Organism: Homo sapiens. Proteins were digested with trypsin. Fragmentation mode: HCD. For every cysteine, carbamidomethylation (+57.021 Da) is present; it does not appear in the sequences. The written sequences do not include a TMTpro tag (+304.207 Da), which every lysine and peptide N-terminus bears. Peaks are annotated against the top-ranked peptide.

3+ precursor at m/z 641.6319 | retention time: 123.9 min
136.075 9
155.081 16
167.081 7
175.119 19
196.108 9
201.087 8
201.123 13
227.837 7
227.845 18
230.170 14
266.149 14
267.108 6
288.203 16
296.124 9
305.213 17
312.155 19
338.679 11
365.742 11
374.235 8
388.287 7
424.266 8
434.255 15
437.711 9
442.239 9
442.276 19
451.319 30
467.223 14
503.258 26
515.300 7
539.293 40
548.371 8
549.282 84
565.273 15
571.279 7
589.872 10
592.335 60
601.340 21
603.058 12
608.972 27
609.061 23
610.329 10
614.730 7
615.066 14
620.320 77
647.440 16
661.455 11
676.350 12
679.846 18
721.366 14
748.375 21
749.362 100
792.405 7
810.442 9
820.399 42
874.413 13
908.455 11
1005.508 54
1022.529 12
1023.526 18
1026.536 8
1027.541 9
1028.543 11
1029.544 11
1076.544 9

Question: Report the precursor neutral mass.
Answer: 1921.874 Da; that is (m/z − 1.00728) times 3.

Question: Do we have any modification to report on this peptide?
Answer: Yes, list phosphorylation on S13.

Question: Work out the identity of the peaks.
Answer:
* 434.255 = b(1) +E
* 549.282 = b(2) +D
* 620.320 = b(3) +A
* 749.362 = b(4) +E
* 820.399 = b(5) +A
* 679.846 = b(10)++
* 748.375 = b(11)++ +H
* 201.123 = y(2)-H3PO4
* 467.223 = y(4)-H3PO4
* 908.455 = y(8)-H3PO4
* 1005.508 = y(9)-H3PO4
* 503.258 = y(9)-H3PO4++
* 1076.544 = y(10)-H3PO4
* 721.366 = a(4)
* 792.405 = a(5)
* 608.972 = precursor-H3PO4+++
* 155.081 = int PG
* 201.087 = int AE
* 267.108 = int HE
* 424.266 = int PGIR
* 442.239 = int GIRD
* 539.293 = int PGIRD
* 676.350 = int PGIRDH
* 305.213 = tag ion

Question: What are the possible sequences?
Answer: EDAEAPGIRDHES(+79.97)L, probability 99%

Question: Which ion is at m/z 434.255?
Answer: What appears at m/z 434.255 is b(1), namely the first residue (E), charge 1+.

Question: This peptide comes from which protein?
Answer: Hepatoma-derived growth factor (HDGF, P51858), residues 227 to 240.